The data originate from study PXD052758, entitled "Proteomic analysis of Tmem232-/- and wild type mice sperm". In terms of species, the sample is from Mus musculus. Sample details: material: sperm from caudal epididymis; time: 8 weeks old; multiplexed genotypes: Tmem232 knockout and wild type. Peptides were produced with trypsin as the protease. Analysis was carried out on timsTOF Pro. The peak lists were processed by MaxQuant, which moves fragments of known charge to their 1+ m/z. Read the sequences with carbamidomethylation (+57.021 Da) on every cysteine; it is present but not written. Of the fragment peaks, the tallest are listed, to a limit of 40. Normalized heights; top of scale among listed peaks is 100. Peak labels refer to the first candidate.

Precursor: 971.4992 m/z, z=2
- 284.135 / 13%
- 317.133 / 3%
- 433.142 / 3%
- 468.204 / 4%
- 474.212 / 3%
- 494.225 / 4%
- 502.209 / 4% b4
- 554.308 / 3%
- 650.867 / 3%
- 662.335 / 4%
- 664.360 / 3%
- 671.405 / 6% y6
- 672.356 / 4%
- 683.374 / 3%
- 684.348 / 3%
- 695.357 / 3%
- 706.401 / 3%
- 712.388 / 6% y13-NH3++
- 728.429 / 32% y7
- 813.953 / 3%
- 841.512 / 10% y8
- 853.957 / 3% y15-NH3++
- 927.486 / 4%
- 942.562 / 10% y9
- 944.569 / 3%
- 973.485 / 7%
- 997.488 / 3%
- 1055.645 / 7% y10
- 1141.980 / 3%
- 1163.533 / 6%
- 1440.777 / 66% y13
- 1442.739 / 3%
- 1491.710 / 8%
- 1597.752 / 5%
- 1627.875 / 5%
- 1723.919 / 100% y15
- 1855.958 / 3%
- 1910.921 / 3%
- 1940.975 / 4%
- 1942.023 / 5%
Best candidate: SMPWPCQLTIGPNLSIK
Est. probability: 0.99
Modifications: only the fixed ones
Chemical formula: C87H140N22O24S2
Calculated monoisotopic mass: 1940.9852 Da
Precursor error: -0.7 ppm
Share of listed intensity explained: 67%
Bond coverage: 7 of 16
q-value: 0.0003
Source protein: X-ray repair cross-complementing protein 5 (Xrcc5, P27641)
Position in protein: 244-260
Order taken from the database: S1-M2, P3-W4, P5-Q7, P12-K17